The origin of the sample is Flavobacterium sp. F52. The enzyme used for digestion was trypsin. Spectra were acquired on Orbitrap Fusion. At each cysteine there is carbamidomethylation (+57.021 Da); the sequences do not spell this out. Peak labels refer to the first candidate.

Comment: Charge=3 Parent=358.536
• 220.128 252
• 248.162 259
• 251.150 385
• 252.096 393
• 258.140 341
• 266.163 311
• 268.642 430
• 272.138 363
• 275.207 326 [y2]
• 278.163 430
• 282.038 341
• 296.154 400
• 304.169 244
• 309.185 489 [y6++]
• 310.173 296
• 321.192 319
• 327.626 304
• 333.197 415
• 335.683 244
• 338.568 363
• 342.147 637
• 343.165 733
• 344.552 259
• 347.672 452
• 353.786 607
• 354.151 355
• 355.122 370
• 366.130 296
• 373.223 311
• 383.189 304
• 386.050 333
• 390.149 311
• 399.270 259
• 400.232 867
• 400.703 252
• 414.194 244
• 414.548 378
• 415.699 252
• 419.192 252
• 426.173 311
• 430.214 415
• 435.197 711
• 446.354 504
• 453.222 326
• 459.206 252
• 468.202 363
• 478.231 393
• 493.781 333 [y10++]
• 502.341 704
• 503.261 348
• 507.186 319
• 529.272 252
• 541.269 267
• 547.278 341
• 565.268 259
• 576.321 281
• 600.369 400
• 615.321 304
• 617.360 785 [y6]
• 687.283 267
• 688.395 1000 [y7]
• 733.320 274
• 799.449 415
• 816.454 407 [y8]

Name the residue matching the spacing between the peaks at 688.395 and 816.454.
Measured gap 128.059 versus residue mass 128.059: a match to glutamine (Q).

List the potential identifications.
SGLQADGAVKK
Chance of being right: 99%
Other possibilities: none

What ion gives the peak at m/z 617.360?
That peak, m/z 617.360, is y6: the last 6 residues (DGAVKK), charge 1+.

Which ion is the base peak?
The signal at m/z 688.395 corresponds to y7, namely the last 7 residues (ADGAVKK), charge 1+.